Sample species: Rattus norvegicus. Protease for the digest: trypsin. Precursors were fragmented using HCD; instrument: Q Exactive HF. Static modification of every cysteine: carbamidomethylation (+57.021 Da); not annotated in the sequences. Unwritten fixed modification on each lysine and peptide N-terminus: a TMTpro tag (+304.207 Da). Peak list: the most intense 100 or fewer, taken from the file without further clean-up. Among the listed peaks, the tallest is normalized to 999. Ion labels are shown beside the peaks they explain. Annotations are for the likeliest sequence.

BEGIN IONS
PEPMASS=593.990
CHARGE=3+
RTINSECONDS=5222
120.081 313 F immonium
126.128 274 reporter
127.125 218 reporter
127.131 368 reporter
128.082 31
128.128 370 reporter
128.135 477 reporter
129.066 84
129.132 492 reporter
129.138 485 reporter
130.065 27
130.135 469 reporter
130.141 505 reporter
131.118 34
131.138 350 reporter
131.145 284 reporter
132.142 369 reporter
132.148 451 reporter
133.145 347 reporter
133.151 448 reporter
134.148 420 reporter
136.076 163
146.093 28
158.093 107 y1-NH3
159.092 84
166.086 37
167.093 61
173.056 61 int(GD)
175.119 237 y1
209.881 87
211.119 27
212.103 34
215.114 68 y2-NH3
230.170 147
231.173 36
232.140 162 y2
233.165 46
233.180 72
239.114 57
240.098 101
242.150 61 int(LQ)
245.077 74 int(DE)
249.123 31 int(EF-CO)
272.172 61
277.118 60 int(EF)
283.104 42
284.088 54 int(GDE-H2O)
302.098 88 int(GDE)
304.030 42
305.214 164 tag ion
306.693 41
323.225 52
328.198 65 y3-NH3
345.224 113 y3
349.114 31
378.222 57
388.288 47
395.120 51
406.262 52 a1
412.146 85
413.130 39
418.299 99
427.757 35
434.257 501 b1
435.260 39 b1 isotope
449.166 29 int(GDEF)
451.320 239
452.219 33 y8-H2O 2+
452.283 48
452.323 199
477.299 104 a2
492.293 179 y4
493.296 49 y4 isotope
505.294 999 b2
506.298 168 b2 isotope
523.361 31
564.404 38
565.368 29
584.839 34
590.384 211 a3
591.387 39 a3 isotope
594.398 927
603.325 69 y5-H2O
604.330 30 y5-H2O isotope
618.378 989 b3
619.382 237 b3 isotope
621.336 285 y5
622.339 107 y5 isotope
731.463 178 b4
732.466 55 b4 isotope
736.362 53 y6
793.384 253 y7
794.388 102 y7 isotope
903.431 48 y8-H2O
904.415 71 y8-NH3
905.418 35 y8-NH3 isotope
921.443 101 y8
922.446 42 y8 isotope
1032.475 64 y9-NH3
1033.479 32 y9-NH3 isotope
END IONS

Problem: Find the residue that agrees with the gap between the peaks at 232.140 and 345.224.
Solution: Gap of 113.084 observed, consistent with residue mass 113.084 for leucine or isoleucine (L/I).

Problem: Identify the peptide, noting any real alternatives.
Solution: EALLQQGDEFLGR [99%]